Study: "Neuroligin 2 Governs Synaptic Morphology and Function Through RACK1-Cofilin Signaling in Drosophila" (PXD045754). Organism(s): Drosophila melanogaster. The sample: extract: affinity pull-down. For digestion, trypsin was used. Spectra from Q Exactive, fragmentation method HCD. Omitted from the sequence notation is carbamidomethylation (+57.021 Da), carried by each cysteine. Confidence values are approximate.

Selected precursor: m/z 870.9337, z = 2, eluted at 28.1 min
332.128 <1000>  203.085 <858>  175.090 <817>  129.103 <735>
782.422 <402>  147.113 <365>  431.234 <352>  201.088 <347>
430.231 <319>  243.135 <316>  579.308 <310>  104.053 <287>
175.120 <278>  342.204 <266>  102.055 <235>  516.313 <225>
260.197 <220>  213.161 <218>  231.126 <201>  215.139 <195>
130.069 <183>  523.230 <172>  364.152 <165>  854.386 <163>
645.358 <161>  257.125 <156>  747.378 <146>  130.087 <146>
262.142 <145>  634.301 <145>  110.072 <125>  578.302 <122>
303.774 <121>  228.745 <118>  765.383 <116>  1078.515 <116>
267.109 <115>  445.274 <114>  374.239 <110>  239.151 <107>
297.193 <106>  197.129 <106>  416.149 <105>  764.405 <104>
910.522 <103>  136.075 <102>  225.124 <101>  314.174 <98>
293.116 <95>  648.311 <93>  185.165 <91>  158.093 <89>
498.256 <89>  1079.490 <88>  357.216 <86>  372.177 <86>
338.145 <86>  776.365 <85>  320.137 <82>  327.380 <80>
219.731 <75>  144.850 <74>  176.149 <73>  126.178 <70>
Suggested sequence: MAELEEQKHEAANLK
Estimated confidence: 99%
Mods: none
Elemental formula: C73H121N21O26S
Explained intensity: 62%
Bonds covered: 10 of 14
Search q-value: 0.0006
Order not fixed by the main ion series: M1-A2, L4-Q7
Labelled peaks:
m/z 332.128: b3
m/z 203.085: b2
m/z 175.090: a2
m/z 129.103: y1-H2O
m/z 782.422: y7
m/z 147.113: y1
m/z 201.088: AE internal
m/z 243.135: EL internal
m/z 104.053: imm. M
m/z 102.055: imm. E
m/z 516.313: y5
m/z 260.197: y2
m/z 215.139: EL-CO internal
m/z 645.358: y6
m/z 257.125: AAN internal
m/z 130.087: y1-NH3
m/z 110.072: imm. H
m/z 765.383: y7-NH3
m/z 1078.515: b9-H2O
m/z 267.109: HE internal
m/z 445.274: y4
m/z 374.239: y3
m/z 764.405: y7-H2O
m/z 910.522: y8
m/z 225.124: EL-H2O internal
m/z 314.174: AEL internal
m/z 1079.490: b9-NH3
m/z 357.216: y3-NH3
m/z 372.177: ELE internal
m/z 338.145: HEA internal
m/z 320.137: HEA-H2O internal